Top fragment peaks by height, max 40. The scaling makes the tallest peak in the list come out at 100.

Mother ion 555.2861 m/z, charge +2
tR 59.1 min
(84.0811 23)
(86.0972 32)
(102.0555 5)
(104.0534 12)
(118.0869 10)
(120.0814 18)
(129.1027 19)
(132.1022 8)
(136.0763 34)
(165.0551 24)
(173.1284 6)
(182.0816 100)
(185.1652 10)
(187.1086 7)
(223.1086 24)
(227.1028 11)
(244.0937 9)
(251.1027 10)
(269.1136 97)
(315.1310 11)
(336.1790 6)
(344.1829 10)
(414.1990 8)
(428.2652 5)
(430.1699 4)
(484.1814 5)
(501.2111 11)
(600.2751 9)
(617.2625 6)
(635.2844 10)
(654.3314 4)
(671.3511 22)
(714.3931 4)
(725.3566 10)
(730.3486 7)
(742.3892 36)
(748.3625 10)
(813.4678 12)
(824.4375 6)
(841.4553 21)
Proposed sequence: KIWNEAVSY
Probability correct: 0.99
Modifications: none
Formula: C52H76N12O15
Monoisotopic mass: 1108.5553 Da
Precursor mass error: +2.1 ppm
Matched intensity: 68%
Bonds covered: 5 of 8
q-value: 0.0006
Protein: Pseudouridylate synthase PUS7L (PUS7L, Q9H0K6)
Organism: Homo sapiens
Precursor neutral mass: 1108.558 Da
Residues whose order the peaks leave open: K1-W3, N4-E5
Fragment annotation: 182.0816 is y1 | 269.1136 is y2 | 742.3892 is b6 | 136.0763 is immonium Y | 86.0972 is immonium L/I | 84.0811 is immonium K-NH3 | 671.3511 is b5 | 841.4553 is b7 | 315.1310 is int. NEA | 501.2111 is int. WNEA | 251.1027 is y2-H2O | 725.3566 is b6-NH3 | 244.0937 is int. NE | 414.1990 is int. NEAV | 187.1086 is int. VS | 336.1790 is b5++ | 824.4375 is b7-NH3 | 102.0555 is immonium E | 428.2652 is b3 | 714.3931 is a6 | 430.1699 is int. WNE

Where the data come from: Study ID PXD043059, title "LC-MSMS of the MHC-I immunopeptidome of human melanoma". The origin of the sample is Homo sapiens. Take into account that no protease digestion was applied to these peptides. Which instrument? orbitrap.